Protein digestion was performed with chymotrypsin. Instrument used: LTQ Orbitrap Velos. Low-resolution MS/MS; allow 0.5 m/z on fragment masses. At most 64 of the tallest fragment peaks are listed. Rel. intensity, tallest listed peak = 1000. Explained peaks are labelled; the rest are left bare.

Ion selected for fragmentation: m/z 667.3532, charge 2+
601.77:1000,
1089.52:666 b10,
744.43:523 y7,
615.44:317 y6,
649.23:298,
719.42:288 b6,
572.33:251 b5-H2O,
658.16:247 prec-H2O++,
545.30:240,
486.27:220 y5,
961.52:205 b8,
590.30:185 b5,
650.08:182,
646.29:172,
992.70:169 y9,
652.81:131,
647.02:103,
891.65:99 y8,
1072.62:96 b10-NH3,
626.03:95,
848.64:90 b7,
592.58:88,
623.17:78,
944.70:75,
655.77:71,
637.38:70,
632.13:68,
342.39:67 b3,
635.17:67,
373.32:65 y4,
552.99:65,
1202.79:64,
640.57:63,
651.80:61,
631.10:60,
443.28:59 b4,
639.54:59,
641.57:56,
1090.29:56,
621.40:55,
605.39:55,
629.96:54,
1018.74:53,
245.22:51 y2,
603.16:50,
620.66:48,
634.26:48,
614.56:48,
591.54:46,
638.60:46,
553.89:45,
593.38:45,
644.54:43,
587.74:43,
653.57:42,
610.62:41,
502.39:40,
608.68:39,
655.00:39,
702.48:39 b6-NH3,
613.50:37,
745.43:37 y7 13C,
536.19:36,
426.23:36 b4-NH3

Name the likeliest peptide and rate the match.
NNITFEELGALL [high, 99%]

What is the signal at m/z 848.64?
Ion b7 is the peak at m/z 848.64: the first 7 residues (NNITFEE), charge 1+.

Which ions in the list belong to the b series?
b3, b4, b5, b6, b7, b8 and b10.

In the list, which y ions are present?
y2, y4, y5, y6, y7, y8 and y9.

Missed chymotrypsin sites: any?
Number missed: 3, directly after F5, L8 and L11.